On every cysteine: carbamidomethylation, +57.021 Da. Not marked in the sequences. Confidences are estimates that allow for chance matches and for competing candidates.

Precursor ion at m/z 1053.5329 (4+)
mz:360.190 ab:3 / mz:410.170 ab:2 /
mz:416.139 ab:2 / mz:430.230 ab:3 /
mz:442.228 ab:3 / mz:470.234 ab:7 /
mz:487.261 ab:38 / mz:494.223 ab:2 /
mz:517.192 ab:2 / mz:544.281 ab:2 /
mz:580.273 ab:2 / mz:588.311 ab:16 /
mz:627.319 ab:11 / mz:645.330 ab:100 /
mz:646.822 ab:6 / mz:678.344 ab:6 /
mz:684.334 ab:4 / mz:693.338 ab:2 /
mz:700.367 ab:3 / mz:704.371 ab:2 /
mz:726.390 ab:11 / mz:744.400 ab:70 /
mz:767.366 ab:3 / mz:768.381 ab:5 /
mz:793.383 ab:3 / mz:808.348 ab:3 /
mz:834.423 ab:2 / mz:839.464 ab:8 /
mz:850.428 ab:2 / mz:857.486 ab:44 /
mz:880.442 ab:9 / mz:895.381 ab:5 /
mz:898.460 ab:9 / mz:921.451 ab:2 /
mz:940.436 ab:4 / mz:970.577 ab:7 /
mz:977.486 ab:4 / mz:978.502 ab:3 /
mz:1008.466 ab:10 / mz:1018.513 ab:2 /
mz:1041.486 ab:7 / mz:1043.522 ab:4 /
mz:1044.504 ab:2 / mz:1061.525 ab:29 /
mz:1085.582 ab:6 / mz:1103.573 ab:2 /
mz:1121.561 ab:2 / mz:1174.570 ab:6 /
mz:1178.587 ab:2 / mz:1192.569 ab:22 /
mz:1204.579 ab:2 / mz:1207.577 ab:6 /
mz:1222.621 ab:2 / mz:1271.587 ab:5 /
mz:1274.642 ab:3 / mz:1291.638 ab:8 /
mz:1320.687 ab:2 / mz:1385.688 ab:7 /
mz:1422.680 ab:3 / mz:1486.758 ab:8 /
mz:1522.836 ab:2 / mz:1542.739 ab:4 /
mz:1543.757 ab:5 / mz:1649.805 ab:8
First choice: LAEQNGATLYMVMLSAYYTLLSKYTGQDDIIVGTPSAGR - 0.90
Monoisotopic mass: 4210.0966 Da
Mass error: +1.4 ppm
Matched intensity: 79%
Cleavages seen: 17 of 38
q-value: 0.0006
Measured neutral mass: 4210.102 Da
Fragment matches: 645.330 -> y7, 744.400 -> y8, 857.486 -> y9, 487.261 -> y5, 1061.525 -> b10, 1192.569 -> b11, 588.311 -> y6, 726.390 -> y8-H2O, 627.319 -> y7-H2O, 880.442 -> b9-H2O, 898.460 -> b9, 1649.805 -> y16, 1291.638 -> b12, 839.464 -> y9-H2O, 1486.758 -> y15, 470.234 -> y5-NH3, 1385.688 -> y14, 970.577 -> y10, 1174.570 -> b11-H2O, 1085.582 -> y11, 1043.522 -> b10-H2O, 684.334 -> b7, 767.366 -> b8-H2O, 1422.680 -> b13, 442.228 -> b4, 1044.504 -> b10-NH3, 416.139 -> internal GQDD

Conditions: Conditions of this sample: organism: Bacillus sp. Digestion protease: trypsin.